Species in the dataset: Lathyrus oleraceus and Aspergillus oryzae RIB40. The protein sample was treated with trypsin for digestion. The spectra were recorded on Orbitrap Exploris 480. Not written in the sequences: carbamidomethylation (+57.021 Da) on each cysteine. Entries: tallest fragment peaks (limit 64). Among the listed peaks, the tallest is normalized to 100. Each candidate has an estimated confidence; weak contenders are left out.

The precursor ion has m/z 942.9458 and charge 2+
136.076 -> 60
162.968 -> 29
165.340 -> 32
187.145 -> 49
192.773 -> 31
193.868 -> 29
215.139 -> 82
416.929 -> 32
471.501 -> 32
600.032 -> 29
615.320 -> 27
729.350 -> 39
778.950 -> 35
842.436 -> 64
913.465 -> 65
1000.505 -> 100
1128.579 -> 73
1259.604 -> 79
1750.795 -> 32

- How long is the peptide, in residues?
  17 residues long.

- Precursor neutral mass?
  The expression (m/z − 1.00728) × 2 evaluates to 1883.877 Da.

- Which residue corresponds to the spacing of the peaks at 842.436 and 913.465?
  The spacing comes out at 71.029. That corresponds to alanine (A), residue mass 71.037.

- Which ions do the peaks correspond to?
  Y immonium 136.08
a_2 187.15
b_2 215.14
y_6 615.32
y_7 729.35
y_8 842.44
y_9 913.47
y_10 1000.51
y_11 1128.58
y_12 1259.60

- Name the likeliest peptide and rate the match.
  TLYTM(ox)MQSALNQEGGPK
Assignment confidence: confident, 98%

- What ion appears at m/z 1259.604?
  The peak at m/z 1259.604 is the ion y_12, which here means the last 12 residues (MQSALNQEGGPK), charge 1+.